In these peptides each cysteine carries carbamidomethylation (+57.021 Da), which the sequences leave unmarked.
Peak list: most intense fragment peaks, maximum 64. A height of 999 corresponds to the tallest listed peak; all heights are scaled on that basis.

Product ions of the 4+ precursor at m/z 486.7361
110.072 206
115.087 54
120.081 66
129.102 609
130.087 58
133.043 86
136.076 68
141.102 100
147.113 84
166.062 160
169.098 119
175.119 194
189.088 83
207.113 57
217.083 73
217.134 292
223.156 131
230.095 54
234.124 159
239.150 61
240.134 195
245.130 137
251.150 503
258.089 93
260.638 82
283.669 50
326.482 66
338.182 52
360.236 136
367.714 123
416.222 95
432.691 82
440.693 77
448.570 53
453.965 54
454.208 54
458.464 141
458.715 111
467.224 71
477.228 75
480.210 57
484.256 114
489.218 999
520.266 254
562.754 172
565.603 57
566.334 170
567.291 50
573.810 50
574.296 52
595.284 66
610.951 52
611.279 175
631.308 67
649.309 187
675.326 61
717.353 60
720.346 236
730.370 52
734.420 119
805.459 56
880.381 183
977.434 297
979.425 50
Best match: LHSEQKPFPCAECGKR, 99%
Molecular formula: C82H130N26O25S2
Calculated monoisotopic mass: 1942.9142 Da
Intensity explained: 65%
Precursor neutral mass: 1942.915 Da
Labelled peaks:
m/z 110.072: imm H
m/z 120.081: imm F
m/z 133.043: imm C(cam)
m/z 175.119: y1
m/z 189.088: int(SE-CO)
m/z 217.083: int(SE)
m/z 217.134: int(PF-CO)
m/z 223.156: a2
m/z 230.095: int(PC-CO)
m/z 245.130: int(PF)
m/z 251.150: b2
m/z 258.089: int(PC)
m/z 260.638: y4++
m/z 326.482: y8+++
m/z 338.182: b3
m/z 360.236: y3
m/z 440.693: y7++
m/z 458.464: y15++++
m/z 458.715: y15++++ 13C
m/z 467.224: b4
m/z 480.210: y8-H2O++
m/z 484.256: b8++
m/z 489.218: y8++
m/z 520.266: y4
m/z 562.754: y9++
m/z 567.291: a5
m/z 595.284: b5
m/z 610.951: y15+++
m/z 611.279: y10++
m/z 649.309: y5
m/z 675.326: y11++
m/z 720.346: y6
m/z 880.381: y7
m/z 977.434: y8

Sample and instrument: Sample conditions: run type: standard. The spectra were recorded with HCD fragmentation. Origin: chemical peptide synthesis.